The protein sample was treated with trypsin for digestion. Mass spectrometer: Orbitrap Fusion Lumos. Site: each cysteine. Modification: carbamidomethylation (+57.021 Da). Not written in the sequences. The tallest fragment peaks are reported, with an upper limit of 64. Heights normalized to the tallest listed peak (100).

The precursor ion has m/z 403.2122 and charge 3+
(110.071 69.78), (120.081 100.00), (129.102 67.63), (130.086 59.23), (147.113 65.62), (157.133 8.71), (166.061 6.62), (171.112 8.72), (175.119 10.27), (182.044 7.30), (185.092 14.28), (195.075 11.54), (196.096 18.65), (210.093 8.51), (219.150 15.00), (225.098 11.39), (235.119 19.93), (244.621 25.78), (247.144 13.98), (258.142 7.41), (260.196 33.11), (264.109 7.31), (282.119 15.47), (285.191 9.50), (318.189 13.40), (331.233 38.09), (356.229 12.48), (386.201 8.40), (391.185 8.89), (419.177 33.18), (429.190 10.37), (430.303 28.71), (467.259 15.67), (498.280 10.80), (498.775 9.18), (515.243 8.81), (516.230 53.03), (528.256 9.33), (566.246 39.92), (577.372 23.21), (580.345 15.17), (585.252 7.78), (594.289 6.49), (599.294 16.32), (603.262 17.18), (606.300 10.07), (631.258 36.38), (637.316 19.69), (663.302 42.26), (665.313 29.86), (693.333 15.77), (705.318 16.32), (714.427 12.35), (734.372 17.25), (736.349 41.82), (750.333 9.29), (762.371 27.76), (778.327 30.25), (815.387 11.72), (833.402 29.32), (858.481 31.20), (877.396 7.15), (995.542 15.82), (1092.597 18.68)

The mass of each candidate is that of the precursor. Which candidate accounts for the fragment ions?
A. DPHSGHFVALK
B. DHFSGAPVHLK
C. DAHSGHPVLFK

Option A, DPHSGHFVALK.

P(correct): 99%
Fragment ions:
F immonium: 120.081
H immonium: 110.071
y1-18: 129.102
y1: 147.113
y1-17: 130.086
int. PHSGH: 516.230
int. PHSGHF: 663.302
y3: 331.233
b6: 631.258
int. HSGH: 419.177
y2: 260.196
y8: 858.481
b7: 778.327
y4: 430.303
y5: 577.372
int. PH: 235.119
y10: 1092.597
a6: 603.262
y9: 995.542
int. HSG: 282.119
int. FV-28: 219.150
a2: 185.092
int. FV: 247.144
y6: 714.427
b2-18: 195.075
int. HS: 225.098
y9^2: 498.280
int. SGHF: 429.190
a7: 750.333
int. VA: 171.112
int. HSG-18: 264.109
b8: 877.396